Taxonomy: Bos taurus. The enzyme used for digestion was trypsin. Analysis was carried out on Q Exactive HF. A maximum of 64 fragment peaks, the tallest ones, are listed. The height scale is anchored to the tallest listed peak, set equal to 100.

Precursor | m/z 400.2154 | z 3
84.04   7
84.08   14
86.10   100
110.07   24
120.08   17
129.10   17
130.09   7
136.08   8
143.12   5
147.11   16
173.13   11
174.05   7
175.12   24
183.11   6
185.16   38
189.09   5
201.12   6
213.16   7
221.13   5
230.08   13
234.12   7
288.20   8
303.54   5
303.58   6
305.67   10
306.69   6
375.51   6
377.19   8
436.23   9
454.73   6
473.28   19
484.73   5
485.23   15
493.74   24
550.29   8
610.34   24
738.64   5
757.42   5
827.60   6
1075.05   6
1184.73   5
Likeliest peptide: VIDNFHNAIR, 99%
PTMs: none
Calculated monoisotopic mass: 1197.6255 Da
Cleavages seen: 8 of 9
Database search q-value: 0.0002
Source protein: UDP-glucose 4-epimerase (GALE, Q3T105)
Position in protein: 31-40
Neutral mass: 1197.624 Da
Termini: one end was not made by the enzyme
Stretches of unproven order: N7-A8
Matched peaks:
84.04   7 (n/a)
84.08   14 (n/a)
86.10   100 (imm(L/I))
110.07   24 (imm(H))
120.08   17 (imm(F))
129.10   17 (n/a)
130.09   7 (n/a)
136.08   8 (n/a)
143.12   5 (n/a)
147.11   16 (n/a)
173.13   11 (n/a)
174.05   7 (n/a)
175.12   24 (y1)
183.11   6 (n/a)
185.16   38 (a2)
189.09   5 (n/a)
201.12   6 (n/a)
213.16   7 (b2)
221.13   5 (n/a)
230.08   13 (internal DN)
234.12   7 (n/a)
288.20   8 (y2)
303.54   5 (n/a)
303.58   6 (n/a)
305.67   10 (y5²⁺)
306.69   6 (n/a)
375.51   6 (n/a)
377.19   8 (n/a)
436.23   9 (y7²⁺)
454.73   6 (n/a)
473.28   19 (y4)
484.73   5 (y8-H2O²⁺)
485.23   15 (y8-NH3²⁺)
493.74   24 (y8²⁺)
550.29   8 (y9²⁺)
610.34   24 (y5)
738.64   5 (n/a)
757.42   5 (y6)
827.60   6 (n/a)
1075.05   6 (n/a)
1184.73   5 (n/a)